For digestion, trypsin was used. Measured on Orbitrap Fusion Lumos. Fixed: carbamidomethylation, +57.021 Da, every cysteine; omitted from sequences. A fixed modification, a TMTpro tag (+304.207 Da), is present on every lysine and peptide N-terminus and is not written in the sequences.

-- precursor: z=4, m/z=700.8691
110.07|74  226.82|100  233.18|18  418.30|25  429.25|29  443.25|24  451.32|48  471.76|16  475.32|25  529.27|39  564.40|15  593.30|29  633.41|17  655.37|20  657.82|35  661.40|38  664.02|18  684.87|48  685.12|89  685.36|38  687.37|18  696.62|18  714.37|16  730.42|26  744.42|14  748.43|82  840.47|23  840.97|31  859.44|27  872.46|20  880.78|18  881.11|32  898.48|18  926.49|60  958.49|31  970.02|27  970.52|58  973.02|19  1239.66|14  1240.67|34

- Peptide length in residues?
  Residues: 18.

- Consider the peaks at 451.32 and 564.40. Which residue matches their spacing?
  The separation is 113.08, consistent with leucine or isoleucine (L/I) at residue mass 113.08.

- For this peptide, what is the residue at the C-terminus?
  Lysine (K).

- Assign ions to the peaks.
  451.32 y1, 564.40 y2, 687.37 y8(2+), 872.46 y11(2+), 958.49 y13(2+), 418.30 b1, 475.32 b2, 661.40 b3, 748.43 b4, 443.25 b5(2+), 471.76 b6(2+), 529.27 b7(2+), 593.30 b8(2+), 657.82 b9(2+), 714.37 b10(2+), 655.37 y8-64(2+), 840.47 y11-64(2+), 926.49 y13-64(2+), 730.42 b4-18, 633.41 a3, 684.87 prec-64(4+), 696.62 prec-17(4+), 110.07 immonium H, 685.12 prec-64(4+)+i, 840.97 y11-64(2+)+i

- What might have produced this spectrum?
  LGWSHGDQEIFTREEM[+15.9949]IK - firm